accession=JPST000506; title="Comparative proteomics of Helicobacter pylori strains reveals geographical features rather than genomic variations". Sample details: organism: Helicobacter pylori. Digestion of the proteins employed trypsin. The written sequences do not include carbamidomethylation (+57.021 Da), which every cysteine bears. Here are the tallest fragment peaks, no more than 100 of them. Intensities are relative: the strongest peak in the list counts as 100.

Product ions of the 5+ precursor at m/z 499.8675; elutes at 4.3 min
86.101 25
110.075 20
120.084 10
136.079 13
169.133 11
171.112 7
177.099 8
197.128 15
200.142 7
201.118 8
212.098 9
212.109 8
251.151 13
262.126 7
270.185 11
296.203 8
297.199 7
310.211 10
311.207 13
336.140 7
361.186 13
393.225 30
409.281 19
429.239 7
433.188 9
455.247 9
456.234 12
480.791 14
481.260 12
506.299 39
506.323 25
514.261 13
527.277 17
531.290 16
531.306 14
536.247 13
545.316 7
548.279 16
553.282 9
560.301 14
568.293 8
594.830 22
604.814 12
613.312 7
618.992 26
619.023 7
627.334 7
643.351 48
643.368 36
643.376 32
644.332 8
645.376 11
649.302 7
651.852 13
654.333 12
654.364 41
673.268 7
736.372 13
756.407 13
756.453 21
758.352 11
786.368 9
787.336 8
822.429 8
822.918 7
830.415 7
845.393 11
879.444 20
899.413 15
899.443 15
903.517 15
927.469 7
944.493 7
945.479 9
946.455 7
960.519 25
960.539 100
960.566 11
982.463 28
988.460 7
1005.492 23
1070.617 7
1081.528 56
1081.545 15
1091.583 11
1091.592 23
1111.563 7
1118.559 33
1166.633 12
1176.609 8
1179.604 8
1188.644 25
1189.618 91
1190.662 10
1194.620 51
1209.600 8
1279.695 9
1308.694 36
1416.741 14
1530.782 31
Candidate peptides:
- VPVIYEENHLLPMGFIHLAFR: very high
Mods: none
Elemental formula: C119H179N29O28S
Share of listed intensity explained: 37%
Bonds covered: 13 of 20
Taxon: Helicobacter pylori
Precursor neutral mass: 2494.301 Da
Fragment assignments:
393.225 → y3
506.299 → y4
643.368 → y5
756.453 → y6
903.517 → y7
960.539 → y8
1091.583 → y9
1188.644 → y10
594.830 → y10^2
197.128 → b2
409.281 → b4
830.415 → b7
1081.528 → b9
1194.620 → b10
654.364 → b11^2
1189.618 → y20-18^2
1176.609 → b10-18
169.133 → a2
310.211 → int(PVI)
336.140 → int(MGF)
433.188 → int(PMGF)